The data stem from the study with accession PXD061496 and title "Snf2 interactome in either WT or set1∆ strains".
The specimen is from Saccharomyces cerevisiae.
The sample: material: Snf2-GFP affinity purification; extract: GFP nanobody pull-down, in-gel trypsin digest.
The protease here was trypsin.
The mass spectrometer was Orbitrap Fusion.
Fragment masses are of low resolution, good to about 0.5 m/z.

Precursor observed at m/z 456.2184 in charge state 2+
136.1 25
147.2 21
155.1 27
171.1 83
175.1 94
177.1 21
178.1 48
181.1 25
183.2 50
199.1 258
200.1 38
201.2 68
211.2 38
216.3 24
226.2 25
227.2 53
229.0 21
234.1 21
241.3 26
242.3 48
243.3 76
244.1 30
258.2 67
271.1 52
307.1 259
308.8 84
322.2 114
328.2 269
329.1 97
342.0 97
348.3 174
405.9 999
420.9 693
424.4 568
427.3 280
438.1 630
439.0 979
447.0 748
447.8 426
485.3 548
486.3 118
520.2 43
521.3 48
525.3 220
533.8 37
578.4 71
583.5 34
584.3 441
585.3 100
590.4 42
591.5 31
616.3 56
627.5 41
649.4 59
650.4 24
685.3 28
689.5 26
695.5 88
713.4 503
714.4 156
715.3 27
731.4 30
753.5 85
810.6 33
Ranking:
1. TPEVYM(+15.99)R | near certain
Modifications: oxidation on M6
Formula: C39H62N10O13S
Error: +0.4 ppm
Protein match: SWI/SNF complex subunit SWI3 (SWI3, P32591)
Position in protein: 339-345
Taxon: Saccharomyces cerevisiae
Precursor neutral mass: 910.422 Da
Order taken from the database: none
Fragment assignments: Y immonium 136.1, a2+ 171.1, y1+ 175.1, b2-H2O+ 181.1, b2+ 199.1, y2+ 322.2, b3+ 328.2, y5-H2O++ 348.3, y6++ 405.9, b4+ 427.3, precursor-H2O++ 447.0, y3+ 485.3, y3+ iso1 486.3, y4+ 584.3, y4+ iso1 585.3, b5+ 590.4, y5+ 713.4, y5+ iso1 714.4, y6+ 810.6